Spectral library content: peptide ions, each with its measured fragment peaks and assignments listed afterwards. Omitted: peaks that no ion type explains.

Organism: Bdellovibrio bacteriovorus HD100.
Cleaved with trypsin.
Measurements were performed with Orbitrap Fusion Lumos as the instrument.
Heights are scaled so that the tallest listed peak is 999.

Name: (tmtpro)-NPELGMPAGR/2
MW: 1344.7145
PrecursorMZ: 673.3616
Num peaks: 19
232.139 35 y2
305.214 180 tag ion
383.203 297 y4-NH3
391.262 148 a1
397.209 77 internal-PELG
400.230 255 y4
419.257 626 b1
528.244 52 internal-PELGM
531.268 63 y5
588.291 182 y6
645.352 261 b3
664.851 186 parent-NH3^2
701.375 428 y7
758.436 95 b4
815.457 379 b5
830.415 53 y8
910.445 83 y9-NH3
927.470 999 y9
946.500 227 b6
Match confidence: high, 99%

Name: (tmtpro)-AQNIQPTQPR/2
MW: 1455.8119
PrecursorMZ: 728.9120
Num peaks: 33
255.145 349 y2-NH3
272.172 319 y2
305.213 213 tag ion
309.155 92 internal-QPT-H2O
327.166 164 internal-QPT
348.256 204 a1
356.192 75 internal-QNI
376.251 554 b1
383.203 74 y3-NH3
400.230 99 y3
455.224 43 internal-QPTQ
501.276 53 y4
504.309 327 b2
581.305 261 y5-NH3
590.358 103 a3
598.329 778 y5
618.352 590 b3
703.443 229 a4
709.361 82 y6-NH3
720.399 477 parent-NH3^2
726.390 357 y6
731.435 534 b4
831.500 148 a5
839.471 267 y7
842.466 58 b5-NH3
859.493 999 b5
936.494 85 y8-NH3
953.513 257 y8
1057.594 86 b7
1063.569 51 y9-H2O
1064.546 58 y9-NH3
1081.574 609 y9
1185.648 98 b8
Match confidence: high, 99%

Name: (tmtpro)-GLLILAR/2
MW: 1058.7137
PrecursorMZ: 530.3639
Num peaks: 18
175.118 568 y1
229.129 168 y2-NH3
246.155 87 y2
305.214 62 tag ion
340.258 35 internal-LLI
342.212 150 y3-NH3
359.239 110 y3
362.234 82 b1
447.324 49 a2
472.323 93 y4
475.319 335 b2
560.407 45 a3
585.407 83 y5
588.402 999 b3
673.493 65 a4
698.488 58 y6
701.486 885 b4
814.571 240 b5
Match confidence: fairly high, 95%

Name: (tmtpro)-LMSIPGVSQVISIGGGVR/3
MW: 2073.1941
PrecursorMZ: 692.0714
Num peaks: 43
155.081 219 internal-PG
175.119 47 y1
201.123 21 internal-SI
216.097 119 internal-SQ
254.149 168 internal-PGV
268.165 20 internal-IPG
297.155 27 internal-VSQ-H2O
305.214 33 tag ion
315.166 92 internal-VSQ
341.181 111 internal-PGVS
388.229 66 y4
390.303 59 a1
418.298 171 b1
428.223 32 y5-NH3
445.251 342 y5
469.239 130 internal-PGVSQ
541.307 31 y6-NH3
549.337 206 b2
558.335 160 y6
568.306 64 internal-PGVSQV
608.374 45 a3
618.359 248 b3-H2O
636.370 798 b3
645.366 581 y7
663.380 39 y14^2
663.880 50 y14^2 M+1
721.458 191 a4
731.443 295 b4-H2O
749.454 999 b4
758.450 834 y8
857.518 329 y9
903.528 306 b6
968.555 27 y10-NH3
974.599 30 a7
985.576 106 y10
1002.596 96 b7
1054.595 23 y11-H2O
1071.618 25 b8-H2O
1072.609 285 y11
1089.626 40 b8
1228.691 66 y13
1325.749 87 y14
1326.748 93 y14 M+1
Match confidence: high, 99%